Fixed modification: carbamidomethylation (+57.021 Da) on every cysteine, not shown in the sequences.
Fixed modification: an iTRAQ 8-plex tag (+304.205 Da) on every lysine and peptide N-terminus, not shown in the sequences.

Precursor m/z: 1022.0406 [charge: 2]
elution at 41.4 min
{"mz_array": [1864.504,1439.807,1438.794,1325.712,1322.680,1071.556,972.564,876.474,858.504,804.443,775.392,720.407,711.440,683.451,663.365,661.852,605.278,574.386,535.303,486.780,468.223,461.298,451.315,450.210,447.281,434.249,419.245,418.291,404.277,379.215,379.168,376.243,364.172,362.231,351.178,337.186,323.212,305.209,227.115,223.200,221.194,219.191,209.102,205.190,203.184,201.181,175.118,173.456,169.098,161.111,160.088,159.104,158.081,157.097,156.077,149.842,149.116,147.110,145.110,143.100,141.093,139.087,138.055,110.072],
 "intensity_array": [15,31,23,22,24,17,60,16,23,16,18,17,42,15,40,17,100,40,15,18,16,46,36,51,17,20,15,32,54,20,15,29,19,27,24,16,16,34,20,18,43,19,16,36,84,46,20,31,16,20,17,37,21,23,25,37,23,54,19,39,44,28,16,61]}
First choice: VGLHFNPAQGLPGSHAH
Assignment confidence: very strong, 99%
Calculated mass: 2042.0753 Da
Error: -4.2 ppm
Bond coverage: 12 of 16
Neutral mass: 2042.067 Da
Cleavage: one end was not made by the enzyme
Order not shown by the fragments: P7-Q9, P12-S14
Ion assignments: {"imm. H": 110.072, "y1": 156.077, "y2-H2O": 209.102, "y2": 227.115, "intact tag": 305.209, "y3": 364.172, "b1": 404.277, "PGSHA internal": 450.210, "b2": 461.298, "b3": 574.386, "y6": 605.278, "b10++": 663.365, "a4": 683.451, "b4": 711.440, "y8": 775.392, "b5": 858.504, "b6": 972.564, "b10": 1325.712, "b11": 1438.794, "b11 isotope": 1439.807}

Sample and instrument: Source species: Sus scrofa domesticus. Muscle lysed in SDS/urea buffer with PMSF, reduced with TCEP, alkylated with iodoacetamide, trypsin digested, iTRAQ 8-plex labelled, pooled and fractionated; nano-LC-MS/MS on an Orbitrap instrument. Sample conditions: run type: fraction series; strain: Duroc x Landrace x Large White crossbred; material: longissimus dorsi skeletal muscle; multiplexed diets: control (1.31% lysine), lysine deficiency (0.83% lysine), lysine rescue, pooled reference; fraction: 10. The digestion used trypsin. The instrument in this experiment was Orbitrap Fusion; ions were fragmented by HCD.